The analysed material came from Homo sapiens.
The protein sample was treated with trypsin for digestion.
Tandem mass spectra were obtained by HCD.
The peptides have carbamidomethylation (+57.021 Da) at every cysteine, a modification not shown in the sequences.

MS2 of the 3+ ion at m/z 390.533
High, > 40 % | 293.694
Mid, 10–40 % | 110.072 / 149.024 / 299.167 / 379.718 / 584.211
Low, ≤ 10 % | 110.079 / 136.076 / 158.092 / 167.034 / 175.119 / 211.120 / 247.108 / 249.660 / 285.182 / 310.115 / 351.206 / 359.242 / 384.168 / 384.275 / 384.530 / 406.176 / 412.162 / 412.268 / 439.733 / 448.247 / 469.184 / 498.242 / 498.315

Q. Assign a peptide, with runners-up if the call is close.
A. (-17.03)-QYHGDARALR, confident, 99%

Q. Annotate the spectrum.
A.
110.072 imm(H)
136.076 imm(Y)
158.092 y1-NH3
175.119 y1
247.108 a2
249.660 y4-NH3++
285.182 y5-NH3++
293.694 y5++
299.167 y8+++
310.115 int HGD
351.206 y6++
359.242 y3
379.718 y7++
384.168 a3
384.530 parent-H2O+++
406.176 b7++
412.162 b3
412.268 int ARAL
439.733 y8-NH3++
448.247 y8++
469.184 b4
498.242 b9++
498.315 y4-NH3
584.211 b5